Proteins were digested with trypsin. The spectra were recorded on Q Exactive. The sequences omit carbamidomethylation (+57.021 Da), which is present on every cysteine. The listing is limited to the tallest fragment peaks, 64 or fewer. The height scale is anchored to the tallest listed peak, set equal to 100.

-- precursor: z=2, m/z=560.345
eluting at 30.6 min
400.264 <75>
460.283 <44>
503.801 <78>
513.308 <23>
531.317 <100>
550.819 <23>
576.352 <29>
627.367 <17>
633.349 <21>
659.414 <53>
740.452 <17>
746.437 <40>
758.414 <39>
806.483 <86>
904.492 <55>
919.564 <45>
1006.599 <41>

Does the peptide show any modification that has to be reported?
None.

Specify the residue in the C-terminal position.
It is lysine (K).

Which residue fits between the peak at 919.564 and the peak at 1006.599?
It works out to 87.035, which fits serine (S) (residue mass 87.032).

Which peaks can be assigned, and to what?
y8^2+ 460.283, y9^2+ 503.801, y5-18 513.308, y5 531.317, y6 659.414, y7 806.483, y8 919.564, y9 1006.599

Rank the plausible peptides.
LSLFKPSLSK
Estimated confidence: near certain, 99%

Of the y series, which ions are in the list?
y5, y6, y7, y8 and y9.

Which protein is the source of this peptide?
Phosphoserine phosphatase, chloroplastic (PSP, O82796), residues 135 to 144; it is shared, with other genes numbering 1.

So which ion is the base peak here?
The signal at m/z 531.317 is annotated y5: the last 5 residues (PSLSK), charge 1+.